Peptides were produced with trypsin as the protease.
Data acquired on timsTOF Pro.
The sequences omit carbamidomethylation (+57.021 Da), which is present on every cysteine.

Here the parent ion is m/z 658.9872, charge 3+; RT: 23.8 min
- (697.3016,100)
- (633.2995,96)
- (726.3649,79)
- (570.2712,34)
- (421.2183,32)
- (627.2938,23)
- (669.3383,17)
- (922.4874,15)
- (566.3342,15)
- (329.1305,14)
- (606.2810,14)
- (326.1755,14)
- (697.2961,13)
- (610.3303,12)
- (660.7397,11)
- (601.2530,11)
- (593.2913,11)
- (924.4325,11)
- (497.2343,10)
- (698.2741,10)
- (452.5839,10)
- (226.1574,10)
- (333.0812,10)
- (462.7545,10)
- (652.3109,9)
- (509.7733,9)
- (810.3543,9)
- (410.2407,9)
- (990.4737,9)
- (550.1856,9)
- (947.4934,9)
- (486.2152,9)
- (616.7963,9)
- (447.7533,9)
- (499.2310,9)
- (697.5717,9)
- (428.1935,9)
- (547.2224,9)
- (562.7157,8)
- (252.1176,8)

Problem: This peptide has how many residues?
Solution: Residue count: 18.

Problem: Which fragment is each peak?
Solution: 697.2961: y5 | 924.4325: y7 | 329.1305: b3 | 428.1935: b4 | 499.2310: b5 | 570.2712: b6 | 669.3383: b7 | 726.3649: b8 | 922.4874: b10 | 421.2183: y3-CH4SO | 633.2995: y5-CH4SO | 616.7963: y10-NH3²⁺ | 410.2407: int PAVAA

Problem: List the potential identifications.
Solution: CPAVAAVGPVENLPDYM[Oxidation]R
Match confidence: 99%

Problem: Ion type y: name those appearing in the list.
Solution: y5 and y7.

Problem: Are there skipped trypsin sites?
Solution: None.